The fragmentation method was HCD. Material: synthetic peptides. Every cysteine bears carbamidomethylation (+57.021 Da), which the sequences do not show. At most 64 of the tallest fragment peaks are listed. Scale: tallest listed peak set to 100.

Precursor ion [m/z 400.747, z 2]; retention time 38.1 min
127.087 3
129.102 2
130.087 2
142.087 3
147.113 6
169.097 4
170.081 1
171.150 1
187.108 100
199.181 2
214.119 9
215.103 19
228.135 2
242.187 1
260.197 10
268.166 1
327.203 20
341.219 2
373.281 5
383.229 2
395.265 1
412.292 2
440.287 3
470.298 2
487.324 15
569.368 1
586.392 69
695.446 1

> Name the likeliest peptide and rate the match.
DVVNLLK
Confidence: 0.99

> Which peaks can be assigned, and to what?
a2 = 187.11, y5 = 586.39, int VNL = 327.20, b2 = 215.10, y4 = 487.32, y2 = 260.20, int VN = 214.12, y1 = 147.11, y3 = 373.28, int VNLL = 440.29, int NLL = 341.22, int NL = 228.14, y1-H2O = 129.10, y4-NH3 = 470.30, y1-NH3 = 130.09, y5-NH3 = 569.37, y2-H2O = 242.19

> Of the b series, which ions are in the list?
b2.

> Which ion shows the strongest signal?
The m/z 187.108 peak is a2, meaning the first 2 residues (DV), charge 1+, minus CO.

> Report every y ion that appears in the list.
y1, y2, y3, y4 and y5.